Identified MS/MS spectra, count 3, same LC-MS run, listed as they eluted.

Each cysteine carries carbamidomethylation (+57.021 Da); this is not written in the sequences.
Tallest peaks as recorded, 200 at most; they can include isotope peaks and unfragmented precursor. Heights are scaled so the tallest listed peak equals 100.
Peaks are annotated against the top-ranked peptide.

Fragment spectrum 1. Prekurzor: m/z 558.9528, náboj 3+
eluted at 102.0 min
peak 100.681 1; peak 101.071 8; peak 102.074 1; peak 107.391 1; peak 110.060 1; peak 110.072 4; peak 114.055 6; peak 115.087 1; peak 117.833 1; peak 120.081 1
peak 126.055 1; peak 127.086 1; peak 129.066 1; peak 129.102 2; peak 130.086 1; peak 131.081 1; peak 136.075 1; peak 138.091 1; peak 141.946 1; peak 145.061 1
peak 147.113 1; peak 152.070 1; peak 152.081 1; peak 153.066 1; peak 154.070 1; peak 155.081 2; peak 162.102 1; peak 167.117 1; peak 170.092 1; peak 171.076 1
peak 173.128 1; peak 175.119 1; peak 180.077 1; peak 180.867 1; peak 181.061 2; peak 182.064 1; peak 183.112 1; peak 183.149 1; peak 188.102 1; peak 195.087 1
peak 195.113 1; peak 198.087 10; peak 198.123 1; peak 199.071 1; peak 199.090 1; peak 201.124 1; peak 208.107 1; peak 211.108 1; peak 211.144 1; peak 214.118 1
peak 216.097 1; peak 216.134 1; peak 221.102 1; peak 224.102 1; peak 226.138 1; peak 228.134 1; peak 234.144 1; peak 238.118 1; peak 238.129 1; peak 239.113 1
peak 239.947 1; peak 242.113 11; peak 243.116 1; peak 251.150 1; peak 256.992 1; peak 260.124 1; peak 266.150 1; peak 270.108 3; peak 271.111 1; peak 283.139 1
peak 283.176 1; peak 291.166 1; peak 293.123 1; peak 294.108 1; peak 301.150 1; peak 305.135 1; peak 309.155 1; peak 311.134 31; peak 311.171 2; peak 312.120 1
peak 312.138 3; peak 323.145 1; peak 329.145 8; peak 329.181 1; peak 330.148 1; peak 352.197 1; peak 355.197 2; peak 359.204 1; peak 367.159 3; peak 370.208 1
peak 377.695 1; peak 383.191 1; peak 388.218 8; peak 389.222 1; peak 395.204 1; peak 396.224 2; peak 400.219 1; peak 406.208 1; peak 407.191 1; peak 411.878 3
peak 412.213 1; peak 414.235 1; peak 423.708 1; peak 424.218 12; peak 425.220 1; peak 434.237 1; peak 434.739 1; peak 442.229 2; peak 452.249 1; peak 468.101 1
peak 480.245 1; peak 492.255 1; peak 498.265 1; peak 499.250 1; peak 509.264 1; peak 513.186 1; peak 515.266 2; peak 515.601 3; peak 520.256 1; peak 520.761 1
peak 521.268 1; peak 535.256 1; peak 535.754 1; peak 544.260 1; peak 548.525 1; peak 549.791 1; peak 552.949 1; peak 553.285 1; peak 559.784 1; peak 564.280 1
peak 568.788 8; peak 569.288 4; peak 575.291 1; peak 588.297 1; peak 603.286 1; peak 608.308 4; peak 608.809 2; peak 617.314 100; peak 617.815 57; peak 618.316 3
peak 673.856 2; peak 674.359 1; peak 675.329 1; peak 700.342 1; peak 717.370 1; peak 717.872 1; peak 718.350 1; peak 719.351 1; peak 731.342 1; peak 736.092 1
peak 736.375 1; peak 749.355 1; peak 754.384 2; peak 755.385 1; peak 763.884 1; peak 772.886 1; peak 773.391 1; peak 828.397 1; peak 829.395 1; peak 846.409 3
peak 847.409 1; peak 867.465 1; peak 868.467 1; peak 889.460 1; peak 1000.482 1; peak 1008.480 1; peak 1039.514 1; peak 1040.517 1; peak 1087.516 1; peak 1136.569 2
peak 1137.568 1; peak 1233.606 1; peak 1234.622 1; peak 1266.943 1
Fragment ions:
147.113: y1+ +K
234.144: y2+ +S
291.166: y3+ +G
388.218: y4+ +P
754.384: y7+ +HTQ
377.695: y7++
867.465: y8+ +I
434.237: y8++
1039.514: y10+ +GD
520.256: y10++
1136.569: y11+ +P
568.788: y11++
673.856: y13++ +IP
717.370: y14++ +S
521.268: y15+++ +Q
114.055: b1+ +[Acetyl]-A
242.113: b2+ +Q
329.145: b3+ +S
442.229: b4+ +I
129.102: y1-H2O+
130.086: y1-NH3+
216.134: y2-H2O+
370.208: y4-H2O+
498.265: y5-H2O+
499.250: y5-NH3+
736.375: y7-H2O+
608.308: y12-H2O++
772.886: y15-NH3++
224.102: b2-H2O+
311.134: b3-H2O+
312.120: b3-NH3+
424.218: b4-H2O+
214.118: a2+
301.150: a3+
414.235: a4+
552.949: precursor-H2O+++
127.086: int(PG-CO)
145.061: int(GS)
155.081: int(PG)
167.117: int(PP-CO)
173.128: int(SI-CO)
183.112: int(SI-H2O)
183.149: int(IP-CO)
188.102: int(QS-CO)
195.113: int(PP)
198.087: int(QS-H2O)
201.124: int(SI)
211.144: int(IP)
216.097: int(QS)
221.102: int(HT-H2O)
239.113: int(HT)
251.150: int(IH)
270.108: int(PGD)
283.139: int(QPG)
311.171: int(QSI-H2O)
329.181: int(QSI)
352.197: int(IHT)
367.159: int(PPGD)
383.191: int(PGDI)
480.245: int(PPGDI)
101.071: imm. Q
110.072: imm. H
102.074: imm. Q isotope
199.090: int(QS-H2O) isotope
243.116: b2+ isotope
271.111: int(PGD) isotope
312.138: b3-H2O+ isotope
330.148: b3+ isotope
389.222: y4+ isotope
425.220: b4-H2O+ isotope
434.739: y8++ isotope
520.761: y10++ isotope
553.285: precursor-H2O+++ isotope
569.288: y11++ isotope
608.809: y12-H2O++ isotope
674.359: y13++ isotope
717.872: y14++ isotope
755.385: y7+ isotope
773.391: y15-NH3++ isotope
868.467: y8+ isotope
1040.517: y10+ isotope
1137.568: y11+ isotope
Rank 1: [Acetyl]-AQSIPPGDIHTQPGSK - 0.95
Matched intensity: 46%

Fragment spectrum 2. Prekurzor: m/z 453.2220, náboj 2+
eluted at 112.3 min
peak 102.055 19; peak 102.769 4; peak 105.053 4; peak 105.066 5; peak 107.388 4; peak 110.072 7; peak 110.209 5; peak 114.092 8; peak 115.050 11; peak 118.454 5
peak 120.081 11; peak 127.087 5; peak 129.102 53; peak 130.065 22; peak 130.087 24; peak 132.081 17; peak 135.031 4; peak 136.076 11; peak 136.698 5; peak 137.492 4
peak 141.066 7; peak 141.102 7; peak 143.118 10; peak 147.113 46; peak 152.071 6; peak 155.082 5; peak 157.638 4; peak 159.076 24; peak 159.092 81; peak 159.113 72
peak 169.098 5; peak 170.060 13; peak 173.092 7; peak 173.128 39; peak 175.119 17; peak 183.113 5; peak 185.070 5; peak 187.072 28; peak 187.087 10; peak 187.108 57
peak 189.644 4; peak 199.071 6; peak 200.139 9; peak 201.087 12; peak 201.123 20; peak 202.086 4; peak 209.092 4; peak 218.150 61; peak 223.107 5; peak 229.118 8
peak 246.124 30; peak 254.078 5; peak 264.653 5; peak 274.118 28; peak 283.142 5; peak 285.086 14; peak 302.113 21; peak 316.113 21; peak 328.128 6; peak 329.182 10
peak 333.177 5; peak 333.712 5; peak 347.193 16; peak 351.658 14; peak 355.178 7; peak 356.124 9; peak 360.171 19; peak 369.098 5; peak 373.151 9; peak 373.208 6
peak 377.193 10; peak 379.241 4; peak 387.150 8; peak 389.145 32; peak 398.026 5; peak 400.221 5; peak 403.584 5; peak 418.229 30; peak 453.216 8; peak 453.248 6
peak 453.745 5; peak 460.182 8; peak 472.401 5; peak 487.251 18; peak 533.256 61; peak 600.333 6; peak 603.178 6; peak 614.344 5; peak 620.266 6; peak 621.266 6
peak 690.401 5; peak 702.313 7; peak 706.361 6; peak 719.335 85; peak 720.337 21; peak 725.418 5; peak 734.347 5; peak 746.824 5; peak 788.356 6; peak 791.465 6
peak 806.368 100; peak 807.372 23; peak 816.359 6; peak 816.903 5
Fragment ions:
147.113: y1+ +K
218.150: y2+ +A
347.193: y3+ +E
418.229: y4+ +A
533.256: y5+ +D
719.335: y6+ +W
360.171: y6++
806.368: y7+ +S
187.108: b2+ +VS
129.102: y1-H2O+
130.087: y1-NH3+
200.139: y2-H2O+
201.123: y2-NH3+
329.182: y3-H2O+
400.221: y4-H2O+
702.313: y6-NH3+
351.658: y6-NH3++
788.356: y7-H2O+
169.098: b2-H2O+
355.178: b3-H2O+
159.113: a2+
159.076: int(DA-CO)
173.092: int(AE-CO)
187.072: int(DA)
201.087: int(AE)
246.124: int(SW-CO)
274.118: int(SW)
302.113: int(WD)
316.113: int(DAE)
373.151: int(WDA)
387.150: int(DAEA)
389.145: int(SWD)
460.182: int(SWDA)
102.055: imm. E
159.092: imm. W
720.337: y6+ isotope
807.372: y7+ isotope
Rank 1: VSWDAEAK - 0.99
Matched intensity: 68%

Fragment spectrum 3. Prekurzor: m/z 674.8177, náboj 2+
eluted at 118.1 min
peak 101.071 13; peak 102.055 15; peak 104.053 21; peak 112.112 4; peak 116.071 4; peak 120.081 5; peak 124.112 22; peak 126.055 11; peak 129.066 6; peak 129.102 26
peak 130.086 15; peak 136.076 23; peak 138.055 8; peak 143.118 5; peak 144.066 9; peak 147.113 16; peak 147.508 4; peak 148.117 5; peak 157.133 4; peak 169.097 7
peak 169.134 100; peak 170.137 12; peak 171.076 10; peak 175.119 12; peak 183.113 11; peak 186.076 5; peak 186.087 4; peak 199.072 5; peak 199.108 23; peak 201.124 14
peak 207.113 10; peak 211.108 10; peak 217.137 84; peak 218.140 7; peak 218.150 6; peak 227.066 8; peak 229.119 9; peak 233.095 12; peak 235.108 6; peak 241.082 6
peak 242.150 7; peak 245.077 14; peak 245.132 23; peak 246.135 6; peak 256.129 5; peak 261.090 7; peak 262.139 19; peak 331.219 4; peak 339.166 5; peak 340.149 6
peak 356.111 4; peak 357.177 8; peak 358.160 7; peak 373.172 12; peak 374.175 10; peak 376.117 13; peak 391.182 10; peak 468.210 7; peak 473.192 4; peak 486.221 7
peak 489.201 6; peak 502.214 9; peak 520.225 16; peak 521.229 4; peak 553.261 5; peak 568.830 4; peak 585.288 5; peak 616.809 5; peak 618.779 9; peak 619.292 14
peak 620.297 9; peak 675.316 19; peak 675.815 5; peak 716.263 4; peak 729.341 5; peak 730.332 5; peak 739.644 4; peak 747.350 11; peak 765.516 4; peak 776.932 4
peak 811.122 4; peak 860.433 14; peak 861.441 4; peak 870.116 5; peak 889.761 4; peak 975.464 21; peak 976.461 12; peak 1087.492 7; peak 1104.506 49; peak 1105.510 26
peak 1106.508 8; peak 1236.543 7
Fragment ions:
147.113: y1+ +K
262.139: y2+ +D
391.182: y3+ +E
520.225: y4+ +E
619.292: y5+ +V
747.350: y6+ +Q
860.433: y7+ +L
975.464: y8+ +D
1104.506: y9+ +E
245.132: b2+ +LM
489.201: b4+ +ED
1087.492: b9+
129.102: y1-H2O+
130.086: y1-NH3+
373.172: y3-H2O+
502.214: y4-H2O+
729.341: y6-H2O+
217.137: a2+
340.149: int(EDL-H2O)
357.177: int(DLQ)
358.160: int(EDL)
376.117: int(MED)
486.221: int(EDLQ)
101.071: imm. Q
102.055: imm. E
104.053: imm. M
148.117: y1+ isotope
218.140: a2+ isotope
246.135: b2+ isotope
521.229: y4+ isotope
620.297: y5+ isotope
861.441: y7+ isotope
976.461: y8+ isotope
1105.510: y9+ isotope
1106.508: y9+ 2nd isotope
Rank 1: LMEDLQVEEDK - 0.99
Matched intensity: 50%

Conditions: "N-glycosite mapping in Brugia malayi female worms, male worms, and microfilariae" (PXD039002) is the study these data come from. Organism of origin: Brugia malayi. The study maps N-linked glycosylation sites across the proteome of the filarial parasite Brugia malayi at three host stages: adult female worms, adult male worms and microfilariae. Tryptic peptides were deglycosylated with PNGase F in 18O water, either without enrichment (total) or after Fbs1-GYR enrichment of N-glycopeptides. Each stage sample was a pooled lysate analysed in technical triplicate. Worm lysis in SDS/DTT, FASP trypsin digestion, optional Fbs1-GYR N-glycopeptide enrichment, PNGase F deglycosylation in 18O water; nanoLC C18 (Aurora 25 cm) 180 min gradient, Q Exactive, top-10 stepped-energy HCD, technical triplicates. Recorded for this sample: material: whole worms; time: adult male; treatment: PNGase F deglycosylation in 18O water; extract: total tryptic peptides (no enrichment). Digestion: trypsin. Which instrument? Q Exactive.